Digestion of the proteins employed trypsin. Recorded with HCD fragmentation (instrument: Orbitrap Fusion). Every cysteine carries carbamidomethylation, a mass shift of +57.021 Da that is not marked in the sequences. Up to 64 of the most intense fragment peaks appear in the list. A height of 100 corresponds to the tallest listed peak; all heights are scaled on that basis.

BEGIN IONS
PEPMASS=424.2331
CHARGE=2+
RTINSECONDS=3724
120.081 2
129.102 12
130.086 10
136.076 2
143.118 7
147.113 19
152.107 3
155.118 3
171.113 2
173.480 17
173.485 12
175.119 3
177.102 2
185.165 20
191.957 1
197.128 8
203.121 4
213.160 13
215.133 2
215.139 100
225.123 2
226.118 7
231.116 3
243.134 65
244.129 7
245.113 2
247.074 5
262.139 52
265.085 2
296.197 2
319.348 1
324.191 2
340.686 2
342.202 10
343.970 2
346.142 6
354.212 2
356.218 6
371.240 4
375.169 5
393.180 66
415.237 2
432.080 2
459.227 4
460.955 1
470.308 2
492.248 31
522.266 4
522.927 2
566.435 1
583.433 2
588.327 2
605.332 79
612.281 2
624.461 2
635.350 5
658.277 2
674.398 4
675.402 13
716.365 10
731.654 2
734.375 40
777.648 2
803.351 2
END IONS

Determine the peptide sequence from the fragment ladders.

The precursor has m/z 424.2331 and charge 2+, which gives a neutral mass of 846.452 Da.

y ladder, starting at 19.018 for water plus a proton, read from the C-terminus:
y1 147.113: +128.095 = K
y2 262.139: +115.026 = D
y3 393.180: +131.041 = M
y4 492.248: +99.068 = V
y5 605.332: +113.084 = L/I
y6 734.375: +129.043 = E
Mass difference, last y ion to MH+: 113.08 = L/I

We read the b series from the N-terminus, starting from a proton (1.007):
b2 243.134: +242.127 = a gap consistent with E + L/I, or K + N
b3 356.218: +113.084 = L/I

So the match is LELVMDK, and its mass works out to 846.452 Da. The mass differences alone cannot distinguish L from I.

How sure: 99%
Ions assigned: y1 +K = 147.113, y2 +D = 262.139, y3 +M = 393.180, y4 +V = 492.248, y5 +L = 605.332, y6 +E = 734.375, b2 +LE = 243.134, b3 +L = 356.218, y1-H2O = 129.102, y1-NH3 = 130.086, y2-H2O = 244.129, y2-NH3 = 245.113, y3-H2O = 375.169, y6-H2O = 716.365, b2-H2O = 225.123, a2 = 215.139, int LV-CO = 185.165, int VM-CO = 203.121, int LV = 213.160, int VM = 231.116, int MD = 247.074, int ELV-H2O = 324.191, int ELV = 342.202, int VMD = 346.142, int LVMD = 459.227